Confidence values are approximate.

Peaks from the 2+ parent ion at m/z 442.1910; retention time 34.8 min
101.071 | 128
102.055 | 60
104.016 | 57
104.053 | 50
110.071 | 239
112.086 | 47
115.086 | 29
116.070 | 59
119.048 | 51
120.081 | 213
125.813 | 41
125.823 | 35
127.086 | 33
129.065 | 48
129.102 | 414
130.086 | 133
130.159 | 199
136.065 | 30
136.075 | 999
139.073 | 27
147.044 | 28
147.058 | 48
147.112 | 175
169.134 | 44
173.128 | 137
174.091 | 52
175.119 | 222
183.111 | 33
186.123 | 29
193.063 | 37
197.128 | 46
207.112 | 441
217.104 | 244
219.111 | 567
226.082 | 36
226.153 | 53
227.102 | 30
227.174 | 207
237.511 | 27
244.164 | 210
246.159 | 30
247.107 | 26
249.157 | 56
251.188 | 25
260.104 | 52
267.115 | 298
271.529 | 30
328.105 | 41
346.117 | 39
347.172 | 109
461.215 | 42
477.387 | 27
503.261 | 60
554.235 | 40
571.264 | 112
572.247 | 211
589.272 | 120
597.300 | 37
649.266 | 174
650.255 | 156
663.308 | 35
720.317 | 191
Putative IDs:
#1 YMQNCPK (confidence 0.99)
Modified residues: none; Theoretical neutral mass: 882.3728 Da; Bond coverage: 6 of 6; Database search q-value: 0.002
Assigned peaks: imm Q (101.07); imm M (104.05); y1-H2O (129.10); y1-NH3 (130.09); imm Y (136.08); y1 (147.11); y2-H2O (226.15); y2 (244.16); a2 (267.12); int. QNC (346.12); y3 (347.17); y4 (461.22); y5-NH3 (572.25); y5 (589.27); y6 (720.32)

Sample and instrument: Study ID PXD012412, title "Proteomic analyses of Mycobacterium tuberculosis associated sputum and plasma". The study covers Mycobacterium tuberculosis and Homo sapiens. Conditions of this sample: extract: FASP tryptic digest. Digest: trypsin. Instrument: Q Exactive; fragmentation: HCD.